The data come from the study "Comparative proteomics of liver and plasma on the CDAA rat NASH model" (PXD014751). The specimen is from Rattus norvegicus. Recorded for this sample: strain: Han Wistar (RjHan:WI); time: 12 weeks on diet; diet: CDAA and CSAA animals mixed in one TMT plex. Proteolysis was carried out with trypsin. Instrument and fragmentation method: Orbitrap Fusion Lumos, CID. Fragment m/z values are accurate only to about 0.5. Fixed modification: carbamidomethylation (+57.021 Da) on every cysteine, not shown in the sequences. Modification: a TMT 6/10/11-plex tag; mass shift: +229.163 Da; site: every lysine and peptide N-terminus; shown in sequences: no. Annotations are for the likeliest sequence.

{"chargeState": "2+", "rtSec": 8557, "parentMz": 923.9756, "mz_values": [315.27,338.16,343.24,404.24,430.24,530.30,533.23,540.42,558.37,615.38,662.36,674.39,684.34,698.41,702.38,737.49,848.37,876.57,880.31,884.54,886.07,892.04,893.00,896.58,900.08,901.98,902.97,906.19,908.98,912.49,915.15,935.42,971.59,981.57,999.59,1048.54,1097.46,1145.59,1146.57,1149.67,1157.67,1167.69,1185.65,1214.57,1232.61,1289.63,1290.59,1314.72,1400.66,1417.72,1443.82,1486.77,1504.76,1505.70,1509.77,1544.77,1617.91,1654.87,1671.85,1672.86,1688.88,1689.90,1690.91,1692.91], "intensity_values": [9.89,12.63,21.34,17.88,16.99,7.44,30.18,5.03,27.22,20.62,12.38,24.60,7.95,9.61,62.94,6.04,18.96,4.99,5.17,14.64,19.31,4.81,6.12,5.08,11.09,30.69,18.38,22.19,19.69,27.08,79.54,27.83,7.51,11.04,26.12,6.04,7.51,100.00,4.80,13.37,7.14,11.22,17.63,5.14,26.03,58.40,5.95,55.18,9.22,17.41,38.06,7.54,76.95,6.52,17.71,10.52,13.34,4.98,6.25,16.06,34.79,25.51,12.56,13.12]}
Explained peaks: a1 = 315.27 | b1 = 343.24 | y3 = 404.24 | b2 = 430.24 | a3 = 530.30 | y4 = 533.23 | b3-H2O = 540.42 | b3 = 558.37 | b4 = 615.38 | y5 = 662.36 | a5 = 674.39 | b5-H2O = 684.34 | b5 = 702.38 | y6 = 848.37 | a7 = 884.54 | b7 = 912.49 | p-H2O 2+ = 915.15 | y7 = 935.42 | a8 = 971.59 | b8-H2O = 981.57 | b8 = 999.59 | y8 = 1048.54 | y9 = 1145.59 | y9 isotope = 1146.57 | a9 = 1157.67 | b9-H2O = 1167.69 | b9 = 1185.65 | y10-H2O = 1214.57 | y10 = 1232.61 | y11 = 1289.63 | y11 isotope = 1290.59 | b10 = 1314.72 | y12-NH3 = 1400.66 | y12 = 1417.72 | b11 = 1443.82 | y13-H2O = 1486.77 | y13 = 1504.76 | y13 isotope = 1505.70 | b12 = 1544.77 | b13-H2O = 1654.87 | b13 = 1672.86
Ranking:
* LSQGSPLSWEETQR | very high
Modified residues: only the fixed ones | Intensity explained: 75% | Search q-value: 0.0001 | From protein: Glutamate--cysteine ligase catalytic subunit (Gclc, P19468) | Protein positions: 4-17 | Observed mass: 1845.937 Da | Cleavage: one end was not made by the enzyme